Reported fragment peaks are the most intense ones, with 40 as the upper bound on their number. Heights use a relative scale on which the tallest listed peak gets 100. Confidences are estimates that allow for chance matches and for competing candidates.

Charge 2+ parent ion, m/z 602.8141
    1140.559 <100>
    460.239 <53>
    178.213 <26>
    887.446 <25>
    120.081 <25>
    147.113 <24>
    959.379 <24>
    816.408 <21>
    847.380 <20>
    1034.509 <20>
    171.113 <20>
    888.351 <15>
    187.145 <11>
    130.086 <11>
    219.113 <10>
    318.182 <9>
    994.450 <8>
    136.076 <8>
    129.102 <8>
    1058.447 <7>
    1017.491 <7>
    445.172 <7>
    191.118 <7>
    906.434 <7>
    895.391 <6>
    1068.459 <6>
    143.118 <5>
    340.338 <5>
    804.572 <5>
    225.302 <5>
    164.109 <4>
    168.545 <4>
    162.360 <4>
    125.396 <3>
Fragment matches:
Imm-F 120.081
y1-H2O 129.102
y1-NH3 130.086
a2 143.118
y1 147.113
b2 171.113
internal AF-CO 191.118
internal AF 219.113
b3 318.182
y4 460.239
y7 816.408
y8 887.446
y9-NH3 1017.491
y9 1034.509
Suggested sequence: VAFANELPSEK
Confidence in the match: 99%
PTMs: none
Elemental formula: C54H85N13O18
Precursor error: +0.1 ppm
Cleavages seen: 5 of 10
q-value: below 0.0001
Taxon: Trichoplusia ni
Measured neutral mass: 1203.614 Da
Order not fixed by the main ion series: V1-A2, N5-L7, P8-E10

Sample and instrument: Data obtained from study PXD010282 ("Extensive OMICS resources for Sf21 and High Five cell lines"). Species listed for the study: Spodoptera frugiperda and Trichoplusia ni. The sample: strain: High Five; material: cells; extract: tryptic peptides, high pH reversed-phase prefractionated; method: MaxQuant Andromeda peak list, HCD FTMS. Proteolytic enzyme: trypsin. Processing: isotope clusters collapsed and converted to charge 1; other peaks left as measured.